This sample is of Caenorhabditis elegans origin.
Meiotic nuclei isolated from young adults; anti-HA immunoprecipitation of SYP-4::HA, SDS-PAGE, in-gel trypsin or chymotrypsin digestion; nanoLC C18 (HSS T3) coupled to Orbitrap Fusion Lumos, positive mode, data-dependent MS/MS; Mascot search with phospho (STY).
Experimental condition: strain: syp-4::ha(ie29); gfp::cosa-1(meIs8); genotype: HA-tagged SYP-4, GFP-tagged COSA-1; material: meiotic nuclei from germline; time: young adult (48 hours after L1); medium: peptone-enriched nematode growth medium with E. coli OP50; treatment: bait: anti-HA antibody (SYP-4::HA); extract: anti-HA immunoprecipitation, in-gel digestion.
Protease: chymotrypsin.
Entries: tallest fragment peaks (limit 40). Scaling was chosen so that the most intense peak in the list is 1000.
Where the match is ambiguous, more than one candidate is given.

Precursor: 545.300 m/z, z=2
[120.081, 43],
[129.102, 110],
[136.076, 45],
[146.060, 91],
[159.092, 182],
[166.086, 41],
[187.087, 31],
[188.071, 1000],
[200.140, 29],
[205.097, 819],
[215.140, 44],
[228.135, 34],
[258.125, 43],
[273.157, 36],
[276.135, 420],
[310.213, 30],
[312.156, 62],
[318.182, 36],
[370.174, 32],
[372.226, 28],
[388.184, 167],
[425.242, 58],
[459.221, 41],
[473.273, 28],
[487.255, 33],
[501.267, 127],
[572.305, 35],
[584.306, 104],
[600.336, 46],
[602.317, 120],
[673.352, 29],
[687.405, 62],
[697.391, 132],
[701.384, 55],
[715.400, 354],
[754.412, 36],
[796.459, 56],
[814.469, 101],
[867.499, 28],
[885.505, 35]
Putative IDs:
#1 SGKDLTLVAW (99%)
Formula: C50H80N12O15
Calculated monoisotopic mass: 1088.5866 Da
Backbone bonds with an ion: 8 of 9
From protein: 2-oxoisovalerate dehydrogenase subunit beta, mitochondrial (bckd-1b, Q93619)
Position in protein: 242-251
Taxon: Caenorhabditis elegans
Termini: one end was not made by the enzyme
Residues whose order the peaks leave open: S1-G2
Fragment assignments: immonium W = 159.09 | y1-H2O = 187.09 | y1 = 205.10 | internal LT = 215.14 | y2-H2O = 258.13 | b3 = 273.16 | y2 = 276.14 | b4-H2O = 370.17 | b4 = 388.18 | y8++ = 473.27 | b5 = 501.27 | b6-H2O = 584.31 | b6 = 602.32 | a7 = 687.41 | b7-H2O = 697.39 | b7 = 715.40 | b8-H2O = 796.46 | b8 = 814.47 | b9-H2O = 867.50 | b9 = 885.51